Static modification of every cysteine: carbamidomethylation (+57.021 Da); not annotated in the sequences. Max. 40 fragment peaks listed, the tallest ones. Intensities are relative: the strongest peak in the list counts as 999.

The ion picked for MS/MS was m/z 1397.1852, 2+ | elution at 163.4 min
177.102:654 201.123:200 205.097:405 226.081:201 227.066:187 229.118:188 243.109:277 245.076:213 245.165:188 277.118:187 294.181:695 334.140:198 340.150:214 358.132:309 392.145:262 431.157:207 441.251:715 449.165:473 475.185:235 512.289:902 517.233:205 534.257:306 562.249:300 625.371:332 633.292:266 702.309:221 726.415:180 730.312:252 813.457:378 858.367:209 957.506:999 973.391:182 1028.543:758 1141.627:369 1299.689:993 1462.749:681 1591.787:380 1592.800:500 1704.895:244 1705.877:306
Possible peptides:
1. GFEDLANQDVIEYGTLAGSSTLAFFK (firm)
Formula: C127H189N29O42
Error: +0.5 ppm
Bond coverage: 18 of 25
Measured neutral mass: 2792.356 Da
Matched peaks:
177.102 654 a2
201.123 200 int. DL-CO
205.097 405 b2
226.081 201 ?
227.066 187 int. ED-H2O
229.118 188 int. DL
243.109 277 int. NQ
245.076 213 int. ED
245.165 188 ?
277.118 187 int. FE
294.181 695 y2
334.140 198 b3
340.150 214 ?
358.132 309 ?
392.145 262 int. FED
431.157 207 b4-H2O
441.251 715 y3
449.165 473 b4
475.185 235 ?
512.289 902 y4
517.233 205 ?
534.257 306 a5
562.249 300 b5
625.371 332 y5
633.292 266 b6
702.309 221 ?
726.415 180 y6
730.312 252 b7-NH3
813.457 378 y7
858.367 209 b8-NH3
957.506 999 y9
973.391 182 b9-NH3
1028.543 758 y10
1141.627 369 y11
1299.689 993 y13
1462.749 681 y14
1591.787 380 y15
1592.800 500 y15 isotope
1704.895 244 y16
1705.877 306 ?

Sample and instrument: The study asks how the proteome of the anoxia-tolerant crucian carp responds to anoxia and reoxygenation. Brain, heart and liver from fish kept in normoxia, five days of anoxia, or five days of anoxia plus one day of reoxygenation (six fish per group) were analysed by label-free proteomics. Recorded for this sample: organism: Carassius carassius. Digestion of the proteins employed trypsin. Analysis was carried out on Q Exactive.